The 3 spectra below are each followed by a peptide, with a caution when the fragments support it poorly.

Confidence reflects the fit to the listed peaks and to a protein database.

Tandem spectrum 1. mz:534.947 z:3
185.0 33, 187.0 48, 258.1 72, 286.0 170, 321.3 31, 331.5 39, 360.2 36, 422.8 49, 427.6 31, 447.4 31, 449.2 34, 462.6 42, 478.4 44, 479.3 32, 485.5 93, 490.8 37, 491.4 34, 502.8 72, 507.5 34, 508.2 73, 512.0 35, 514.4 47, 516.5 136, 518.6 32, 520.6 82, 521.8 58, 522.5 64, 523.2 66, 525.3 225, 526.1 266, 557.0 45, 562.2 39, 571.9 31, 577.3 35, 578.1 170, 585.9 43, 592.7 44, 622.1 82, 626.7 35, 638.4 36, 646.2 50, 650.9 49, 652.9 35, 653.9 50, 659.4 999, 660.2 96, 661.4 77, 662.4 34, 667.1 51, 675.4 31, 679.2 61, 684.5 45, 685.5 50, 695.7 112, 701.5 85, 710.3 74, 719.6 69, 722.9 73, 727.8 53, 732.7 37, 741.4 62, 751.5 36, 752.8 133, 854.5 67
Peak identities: 286.0 is y(4) 2+; 854.5 is y(8); 622.1 is y(12) 2+; 360.2 is b(3); 516.5 is b(11) 2+
Possible peptides:
- FPDTVSTVGGAFYLK via the M+1 peak, 45%
- VWYVSNIDGTHIAK, 25%
More than one peptide fits the precursor and some of the fragments.

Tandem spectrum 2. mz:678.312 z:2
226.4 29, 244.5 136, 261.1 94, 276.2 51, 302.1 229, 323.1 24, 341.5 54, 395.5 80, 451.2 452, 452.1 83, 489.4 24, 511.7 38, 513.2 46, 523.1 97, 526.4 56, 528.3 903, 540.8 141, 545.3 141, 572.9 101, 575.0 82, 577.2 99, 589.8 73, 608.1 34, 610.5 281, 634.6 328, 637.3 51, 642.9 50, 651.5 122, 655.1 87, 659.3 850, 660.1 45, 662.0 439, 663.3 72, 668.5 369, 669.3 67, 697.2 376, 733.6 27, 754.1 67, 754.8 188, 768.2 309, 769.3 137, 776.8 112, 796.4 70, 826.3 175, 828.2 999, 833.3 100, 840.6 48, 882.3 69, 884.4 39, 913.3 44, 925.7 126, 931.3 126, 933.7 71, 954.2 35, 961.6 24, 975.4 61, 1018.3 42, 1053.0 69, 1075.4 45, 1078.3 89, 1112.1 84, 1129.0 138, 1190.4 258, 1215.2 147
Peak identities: 523.1 is y(5); 697.2 is y(6); 828.2 is y(7); 975.4 is y(8); 528.3 is b(5); 659.3 is b(6); 833.3 is b(7); 961.6 is b(8); 1075.4 is b(10); 1190.4 is b(11); 660.1 is b(6) isotope
Possible peptides:
- IIPGFMC[+71.0371]QGGDF, 90%

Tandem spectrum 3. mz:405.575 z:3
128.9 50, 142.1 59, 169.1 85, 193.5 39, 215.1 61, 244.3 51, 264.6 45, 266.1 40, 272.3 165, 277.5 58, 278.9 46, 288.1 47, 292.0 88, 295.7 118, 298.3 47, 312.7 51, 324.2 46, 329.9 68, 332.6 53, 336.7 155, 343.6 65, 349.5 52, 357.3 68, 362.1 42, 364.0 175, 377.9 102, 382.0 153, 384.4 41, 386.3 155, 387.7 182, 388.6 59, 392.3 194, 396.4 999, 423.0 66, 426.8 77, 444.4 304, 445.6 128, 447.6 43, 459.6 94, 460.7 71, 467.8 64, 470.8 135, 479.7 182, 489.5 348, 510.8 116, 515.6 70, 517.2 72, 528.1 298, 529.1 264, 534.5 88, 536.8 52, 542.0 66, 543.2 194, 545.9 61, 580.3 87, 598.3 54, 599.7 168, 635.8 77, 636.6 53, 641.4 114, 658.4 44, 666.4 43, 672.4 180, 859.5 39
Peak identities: 244.3 is y(2); 357.3 is y(3); 444.4 is y(4); 272.3 is y(5) 2+; 658.4 is y(6); 329.9 is y(6) 2+; 672.4 is b(6); 336.7 is b(6) 2+; 386.3 is b(7) 2+; 641.4 is y(6)-NH3
Possible peptides:
- LKTDVDVSLPK, 75%

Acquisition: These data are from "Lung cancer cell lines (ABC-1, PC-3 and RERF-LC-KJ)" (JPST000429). The origin of the sample is Homo sapiens. The proteins had been digested by trypsin. MS instrument: LTQ Orbitrap | fragmentation: CID. The fragment scans are low resolution (about ±0.5 m/z).